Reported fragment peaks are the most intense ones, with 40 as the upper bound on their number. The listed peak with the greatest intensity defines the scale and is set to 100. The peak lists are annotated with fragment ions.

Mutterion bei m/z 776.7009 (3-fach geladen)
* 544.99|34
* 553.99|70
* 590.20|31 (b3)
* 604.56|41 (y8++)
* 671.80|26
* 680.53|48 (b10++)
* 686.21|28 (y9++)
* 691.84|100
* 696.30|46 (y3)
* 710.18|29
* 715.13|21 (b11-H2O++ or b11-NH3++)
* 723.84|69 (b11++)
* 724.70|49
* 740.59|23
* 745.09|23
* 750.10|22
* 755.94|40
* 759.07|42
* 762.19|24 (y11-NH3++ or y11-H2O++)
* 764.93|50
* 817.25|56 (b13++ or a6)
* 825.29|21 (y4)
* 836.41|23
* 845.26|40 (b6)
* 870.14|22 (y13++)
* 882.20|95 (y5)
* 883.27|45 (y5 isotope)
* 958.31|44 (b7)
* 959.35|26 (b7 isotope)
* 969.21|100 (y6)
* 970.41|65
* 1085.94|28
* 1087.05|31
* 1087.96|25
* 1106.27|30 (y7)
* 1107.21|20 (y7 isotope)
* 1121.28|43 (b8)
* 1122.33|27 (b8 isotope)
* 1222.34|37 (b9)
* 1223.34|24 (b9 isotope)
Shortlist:
- [TMT6plex]-EAC[Carbamidomethyl]PTGLYTHSGEC[Carbamidomethyl]C[Carbamidomethyl]K[TMT6plex]	99%
Formula: C91[13C]8H156N24[15N]2O32S3
Theoretical neutral mass: 2327.0750 Da
Bond coverage: 9 of 15
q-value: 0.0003
Species: Homo sapiens

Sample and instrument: The sample was obtained from Homo sapiens. Experimental condition: run type: fraction series; material: hiPSC-derived pancreatic endocrine cells and adult pancreatic islets (mixed in TMT pool); extract: basic pH reversed-phase peptide fraction. Proteins were cut into peptides with trypsin. Instrument used: Orbitrap Fusion. Fragmentation used: CID. The fragment scans are low resolution (about ±0.5 m/z).